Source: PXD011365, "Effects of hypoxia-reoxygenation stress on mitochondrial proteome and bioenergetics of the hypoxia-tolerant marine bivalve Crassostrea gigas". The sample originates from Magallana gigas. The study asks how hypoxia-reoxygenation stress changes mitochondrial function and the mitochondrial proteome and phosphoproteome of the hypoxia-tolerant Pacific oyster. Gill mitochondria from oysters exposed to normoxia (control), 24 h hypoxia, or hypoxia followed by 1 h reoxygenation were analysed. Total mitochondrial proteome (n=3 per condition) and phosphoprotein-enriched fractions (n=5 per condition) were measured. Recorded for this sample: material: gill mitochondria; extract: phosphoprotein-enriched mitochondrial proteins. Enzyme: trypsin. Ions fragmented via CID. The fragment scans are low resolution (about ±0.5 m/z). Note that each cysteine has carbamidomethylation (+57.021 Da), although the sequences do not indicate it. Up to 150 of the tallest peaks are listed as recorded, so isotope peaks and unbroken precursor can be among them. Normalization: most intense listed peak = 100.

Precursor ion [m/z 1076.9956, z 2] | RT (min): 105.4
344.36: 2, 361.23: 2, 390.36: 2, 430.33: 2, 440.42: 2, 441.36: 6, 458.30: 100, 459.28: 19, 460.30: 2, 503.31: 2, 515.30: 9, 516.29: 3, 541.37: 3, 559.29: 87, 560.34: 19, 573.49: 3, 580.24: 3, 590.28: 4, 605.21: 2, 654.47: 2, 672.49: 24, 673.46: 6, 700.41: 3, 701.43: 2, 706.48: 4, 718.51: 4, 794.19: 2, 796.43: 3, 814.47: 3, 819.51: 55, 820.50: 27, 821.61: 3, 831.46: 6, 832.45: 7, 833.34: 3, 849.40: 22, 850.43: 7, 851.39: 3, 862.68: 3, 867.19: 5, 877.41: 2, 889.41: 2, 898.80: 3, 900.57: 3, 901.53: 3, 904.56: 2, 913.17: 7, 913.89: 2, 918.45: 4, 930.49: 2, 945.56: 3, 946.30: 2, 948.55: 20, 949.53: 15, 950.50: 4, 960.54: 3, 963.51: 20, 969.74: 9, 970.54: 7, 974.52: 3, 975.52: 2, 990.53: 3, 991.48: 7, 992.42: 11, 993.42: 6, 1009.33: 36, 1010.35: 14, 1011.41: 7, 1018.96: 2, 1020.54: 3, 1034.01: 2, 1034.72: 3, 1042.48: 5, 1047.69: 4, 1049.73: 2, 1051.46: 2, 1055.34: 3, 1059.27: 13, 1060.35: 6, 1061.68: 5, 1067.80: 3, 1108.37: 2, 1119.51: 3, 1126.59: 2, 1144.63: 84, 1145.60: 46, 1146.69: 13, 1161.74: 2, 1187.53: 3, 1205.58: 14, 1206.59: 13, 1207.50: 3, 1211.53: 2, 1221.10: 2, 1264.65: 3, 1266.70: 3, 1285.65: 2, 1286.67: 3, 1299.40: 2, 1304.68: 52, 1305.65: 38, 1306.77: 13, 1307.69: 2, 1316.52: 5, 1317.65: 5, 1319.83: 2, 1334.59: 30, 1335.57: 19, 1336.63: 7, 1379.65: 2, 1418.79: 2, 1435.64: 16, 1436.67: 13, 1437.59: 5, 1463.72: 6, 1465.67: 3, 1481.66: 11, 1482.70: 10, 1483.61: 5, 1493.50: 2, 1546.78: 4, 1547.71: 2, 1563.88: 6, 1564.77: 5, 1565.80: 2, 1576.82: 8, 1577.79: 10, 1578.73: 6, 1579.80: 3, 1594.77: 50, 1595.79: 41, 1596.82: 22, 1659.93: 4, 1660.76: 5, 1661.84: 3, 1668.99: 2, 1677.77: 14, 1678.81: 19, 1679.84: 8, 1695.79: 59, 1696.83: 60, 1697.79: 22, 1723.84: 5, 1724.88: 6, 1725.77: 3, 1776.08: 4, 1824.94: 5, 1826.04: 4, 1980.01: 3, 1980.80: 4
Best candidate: SQITCQMCPVEFITPGER (confidence 0.99)
Elemental formula: C90H145N25O30S3; Backbone bonds with an ion: 13 of 17; Observed mass: 2151.977 Da
Explained peaks:
mz,ion
361.23,y3
430.33,b4
458.30,y4
459.28,y4 iso1
515.30,y9-H2O++
541.37,y5-H2O
559.29,y5
560.34,y5 iso1
590.28,b5
654.47,y6-H2O
672.49,y6
673.46,y6 iso1
700.41,b6-H2O
819.51,y7
820.50,y7 iso1
831.46,b7-H2O
832.45,b7-NH3
833.34,b7-NH3 iso1
849.40,b7
850.43,b7 iso1
930.49,y8-H2O
948.55,y8
949.53,y8 iso1
969.74,y16++
991.48,b8-H2O
992.42,b8-NH3
993.42,b8-NH3 iso1
1009.33,b8
1010.35,b8 iso1
1126.59,y10-H2O
1144.63,y10
1145.60,y10 iso1
1187.53,b10-H2O
1205.58,b10
1206.59,b10 iso1
1286.67,y11-H2O
1304.68,y11
1305.65,y11 iso1
1316.52,b11-H2O
1317.65,b11-NH3
1334.59,b11
1335.57,b11 iso1
1435.64,y12
1436.67,y12 iso1
1463.72,b12-H2O
1481.66,b12
1482.70,b12 iso1
1546.78,y13-NH3
1547.71,y13-NH3 iso1
1576.82,b13-H2O
1577.79,b13-NH3
1578.73,b13-NH3 iso1
1594.77,b13
1595.79,b13 iso1
1677.77,b14-H2O
1678.81,b14-NH3
1679.84,b14-NH3 iso1
1695.79,b14
1696.83,b14 iso1
1723.84,y14
1724.88,y14 iso1
1824.94,y15
1826.04,y15 iso1